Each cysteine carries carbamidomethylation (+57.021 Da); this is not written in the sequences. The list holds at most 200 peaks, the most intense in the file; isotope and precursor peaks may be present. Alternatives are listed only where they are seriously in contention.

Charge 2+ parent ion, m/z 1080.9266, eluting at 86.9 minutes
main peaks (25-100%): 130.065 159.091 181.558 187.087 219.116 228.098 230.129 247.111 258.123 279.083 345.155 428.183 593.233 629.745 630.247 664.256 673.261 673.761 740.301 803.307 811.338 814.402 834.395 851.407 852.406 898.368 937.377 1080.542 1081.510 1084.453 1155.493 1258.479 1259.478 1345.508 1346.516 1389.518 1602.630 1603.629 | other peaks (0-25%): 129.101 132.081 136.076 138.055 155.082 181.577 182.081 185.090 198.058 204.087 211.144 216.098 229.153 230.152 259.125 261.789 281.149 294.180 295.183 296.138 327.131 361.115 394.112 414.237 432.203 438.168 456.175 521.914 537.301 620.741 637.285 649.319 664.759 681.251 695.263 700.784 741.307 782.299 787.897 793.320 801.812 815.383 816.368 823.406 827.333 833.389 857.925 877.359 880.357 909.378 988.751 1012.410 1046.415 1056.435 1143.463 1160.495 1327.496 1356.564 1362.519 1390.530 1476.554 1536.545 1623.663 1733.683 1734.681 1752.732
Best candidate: AWSPDNEHFASGGMDMM(ox)VY - 0.95
Elemental formula: C93H129N23O31S3; Precursor error: -0.0 ppm; Intensity explained: 27%; Backbone bonds with an ion: 9 of 18; Protein match: WD repeat-containing protein 1 (WDR1, O75083); Measured neutral mass: 2159.839 Da
Fragment matches: 136.076 imm. Y | 159.091 imm. W | 216.098 int(ASG) | 230.129 a(2) | 258.123 b(2) | 259.125 b(2) M+1 | 281.149 y(2) | 327.131 int(PDN) | 345.155 b(3) | 361.115 int(GGMD) | 394.112 int(DMM(ox)) | 428.183 y(3) | 456.175 int(PDNE) | 593.233 int(PDNEH) | 740.301 int(PDNEHF) | 741.307 int(PDNEHF) M+1 | 782.299 b(7)-H2O | 801.812 b(15)^2 | 909.378 a(8) | 937.377 b(8) | 1084.453 b(9) | 1155.493 b(10) | 1356.564 b(13) | 1602.630 b(15) | 1603.629 b(15) M+1 | 1733.683 b(16) | 1734.681 b(16) M+1

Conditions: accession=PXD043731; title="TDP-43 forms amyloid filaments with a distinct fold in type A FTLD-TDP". Species of origin: Homo sapiens. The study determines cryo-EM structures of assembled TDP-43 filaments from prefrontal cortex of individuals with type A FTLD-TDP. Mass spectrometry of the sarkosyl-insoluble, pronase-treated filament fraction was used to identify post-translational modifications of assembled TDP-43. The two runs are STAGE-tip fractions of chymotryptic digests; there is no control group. The digest was prepared with chymotrypsin. Data were collected with HCD fragmentation on Orbitrap Eclipse.